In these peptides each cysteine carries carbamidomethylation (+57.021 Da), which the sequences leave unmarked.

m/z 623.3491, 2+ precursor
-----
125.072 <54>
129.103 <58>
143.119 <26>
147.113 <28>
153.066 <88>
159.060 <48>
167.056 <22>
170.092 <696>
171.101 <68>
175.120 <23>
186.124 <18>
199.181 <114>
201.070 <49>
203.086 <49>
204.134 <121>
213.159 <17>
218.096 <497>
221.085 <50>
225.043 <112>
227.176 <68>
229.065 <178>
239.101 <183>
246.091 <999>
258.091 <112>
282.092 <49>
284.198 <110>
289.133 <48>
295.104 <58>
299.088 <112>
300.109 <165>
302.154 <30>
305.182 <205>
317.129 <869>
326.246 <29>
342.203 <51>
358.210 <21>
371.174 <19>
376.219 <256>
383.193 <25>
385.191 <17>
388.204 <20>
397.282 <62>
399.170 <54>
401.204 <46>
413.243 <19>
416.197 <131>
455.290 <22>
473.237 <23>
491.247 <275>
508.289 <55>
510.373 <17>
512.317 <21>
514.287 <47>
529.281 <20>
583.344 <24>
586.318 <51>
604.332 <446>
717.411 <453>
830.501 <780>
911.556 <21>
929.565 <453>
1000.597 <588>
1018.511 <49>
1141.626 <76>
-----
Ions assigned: y1 = 147.113, y2 = 204.134, y3 = 305.182, y4 = 376.219, y5 = 491.247, y6 = 604.332, y7 = 717.411, y8 = 830.501, y9 = 929.565, y10 = 1000.597, b2 = 246.091, b3 = 317.129, b4 = 416.197, b5 = 529.281, y1-H2O = 129.103, y2-H2O = 186.124, y4-H2O = 358.210, y5-H2O = 473.237, y6-H2O = 586.318, y9-H2O = 911.556, b2-NH3 = 229.065, b4-NH3 = 399.170, a2 = 218.096, a3 = 289.133, a4 = 388.204, int LI-CO = 199.181, int MA = 203.086, int VL = 213.159, int LI = 227.176, int AVL = 284.198, int MAV = 302.154, int VLI = 326.246, int ILD = 342.203, int AVLI = 397.282, int LDAT = 401.204, int ILDA = 413.243, int LILD = 455.290
Call: NMAVLILDATGK, 0.99
PTMs: none
Monoisotopic mass: 1244.6799 Da
Backbone bonds with an ion: 10 of 11
From protein: DNA-directed RNA polymerase subunit beta' (rpoC, Q57CP9)
Location: 975-986
Residues whose order the peaks leave open: N1-M2

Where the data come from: Species of origin: Brucella abortus. The digesting enzyme was trypsin. The experiment used Q Exactive as its mass spectrometer.